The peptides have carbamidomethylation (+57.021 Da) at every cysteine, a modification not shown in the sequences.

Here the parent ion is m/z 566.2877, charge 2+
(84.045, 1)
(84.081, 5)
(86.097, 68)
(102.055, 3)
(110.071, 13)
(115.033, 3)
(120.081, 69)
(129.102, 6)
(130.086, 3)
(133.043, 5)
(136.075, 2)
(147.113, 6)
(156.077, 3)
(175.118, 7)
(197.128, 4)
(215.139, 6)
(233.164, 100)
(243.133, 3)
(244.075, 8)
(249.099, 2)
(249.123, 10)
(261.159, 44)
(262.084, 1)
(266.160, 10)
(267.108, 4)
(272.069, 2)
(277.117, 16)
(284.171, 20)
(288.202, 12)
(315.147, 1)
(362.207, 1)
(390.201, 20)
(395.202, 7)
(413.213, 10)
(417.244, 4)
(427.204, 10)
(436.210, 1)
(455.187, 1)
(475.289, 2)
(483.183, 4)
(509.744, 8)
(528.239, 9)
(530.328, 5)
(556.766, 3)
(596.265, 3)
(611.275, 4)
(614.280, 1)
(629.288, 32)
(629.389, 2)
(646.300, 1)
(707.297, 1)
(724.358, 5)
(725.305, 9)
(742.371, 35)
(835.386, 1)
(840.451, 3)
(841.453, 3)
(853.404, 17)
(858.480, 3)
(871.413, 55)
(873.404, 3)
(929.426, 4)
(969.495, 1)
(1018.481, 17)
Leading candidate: LFEITDEHK - secure
Calculated mass: 1130.5608 Da; Error: +0.1 ppm; Intensity explained: 87%; Observed mass: 1130.561 Da
Fragment matches: 84.045 = E-H2O immonium; 84.081 = K-NH3 immonium; 86.097 = L/I immonium; 102.055 = E immonium; 110.071 = H immonium; 120.081 = F immonium; 129.102 = y1-H2O; 130.086 = y1-NH3; 147.113 = y1; 197.128 = internal IT-H2O; 215.139 = internal IT; 233.164 = a2; 243.133 = internal EI; 249.099 = internal EH-H2O; 249.123 = internal FE-CO; 261.159 = b2; 266.160 = y2-H2O; 267.108 = internal EH; 277.117 = internal FE; 284.171 = y2; 315.147 = y5++; 362.207 = a3; 390.201 = b3; 395.202 = y3-H2O; 413.213 = y3; 427.204 = y7-H2O++; 436.210 = y7++; 483.183 = internal TDEH; 509.744 = y8++; 528.239 = y4; 611.275 = y5-H2O; 629.288 = y5; 724.358 = y6-H2O; 742.371 = y6; 853.404 = y7-H2O; 871.413 = y7; 1018.481 = y8

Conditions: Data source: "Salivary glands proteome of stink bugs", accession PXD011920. Sample conditions: material: salivary glands (mature females); extract: soluble protein, trypsin digest. The proteins had been digested by trypsin. Instrument for these spectra: Q Exactive Plus.